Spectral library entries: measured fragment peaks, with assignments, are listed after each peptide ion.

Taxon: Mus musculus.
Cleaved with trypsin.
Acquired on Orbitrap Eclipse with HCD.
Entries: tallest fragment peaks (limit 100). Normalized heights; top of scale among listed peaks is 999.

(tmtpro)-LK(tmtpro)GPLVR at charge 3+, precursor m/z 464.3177
110.071 597
112.087 76 imm. R-NH3
116.070 79
120.081 140
138.055 105
155.081 58
156.077 243
158.092 145 y1-NH3
175.119 999 y1
181.545 234
183.149 98
207.643 136
211.144 67
221.640 135
225.098 93
230.170 271
232.177 87
233.180 114
243.109 91
257.161 86 y2-NH3
268.166 70
271.176 67 y5 2+
274.187 78 y2
288.203 52
305.214 499 intact tag
316.117 53
323.225 511
339.201 69
358.540 99
361.026 65
362.236 92
364.251 55
376.251 112
380.229 80
388.287 171
389.154 115
390.303 97 a1
404.282 98
418.298 232 b1
425.804 125 b2 2+
440.282 64
442.272 82
451.319 319
453.813 90
454.314 735 b3 2+
454.810 88
475.319 74
484.324 116 y4
490.331 58
535.317 63
541.345 229 y5
543.868 54
545.385 302
549.314 115
559.354 141
559.383 221 b5 2+
560.358 151
577.339 51
580.385 71
581.391 127
586.388 60
588.310 130
605.857 79
606.892 58
607.392 64
609.901 68
615.405 573
615.904 675
617.409 446
618.413 649
669.334 52
767.436 68
773.457 60
998.625 95
1004.648 60
1006.655 84
1051.638 124
1053.636 134
1057.662 57
1058.661 62
1061.670 88
1063.674 157
1065.671 81
1068.664 726
1070.661 893
1072.665 334
1074.684 459
1076.683 593
1078.690 428
1080.700 867
1082.698 738
1096.658 55
1097.662 141
1098.652 113
1099.660 133
1101.665 118
1104.677 154
1106.686 106
1108.691 150
1110.694 117
Probability correct: 95%